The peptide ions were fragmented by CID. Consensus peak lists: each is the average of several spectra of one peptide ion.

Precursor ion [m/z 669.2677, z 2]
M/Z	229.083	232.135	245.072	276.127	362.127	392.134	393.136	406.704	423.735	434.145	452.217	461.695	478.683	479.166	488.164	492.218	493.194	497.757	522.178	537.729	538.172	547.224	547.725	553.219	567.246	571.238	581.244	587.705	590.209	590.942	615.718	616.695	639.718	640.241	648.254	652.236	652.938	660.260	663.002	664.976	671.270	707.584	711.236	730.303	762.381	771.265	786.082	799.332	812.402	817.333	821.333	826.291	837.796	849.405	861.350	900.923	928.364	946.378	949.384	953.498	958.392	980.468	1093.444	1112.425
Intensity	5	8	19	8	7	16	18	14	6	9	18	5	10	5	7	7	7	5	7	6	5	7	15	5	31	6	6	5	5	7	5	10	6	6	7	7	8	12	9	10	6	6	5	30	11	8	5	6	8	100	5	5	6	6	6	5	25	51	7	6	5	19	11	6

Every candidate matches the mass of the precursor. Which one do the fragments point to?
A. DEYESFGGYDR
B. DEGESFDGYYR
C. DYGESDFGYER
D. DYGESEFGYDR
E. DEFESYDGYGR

E = DEFESYDGYGR.

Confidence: 0.99
Peak labels: 232.135: y2 | 245.072: b2 | 392.134: b3 | 393.136: int DGYG | 452.217: y4 | 547.224: y9^2 | 567.246: y5 | 590.209: b5-18 | 660.260: parent-18^2 | 730.303: y6 | 771.265: b6 | 799.332: y7-18 | 817.333: y7 | 928.364: y8-18 | 946.378: y8 | 1093.444: y9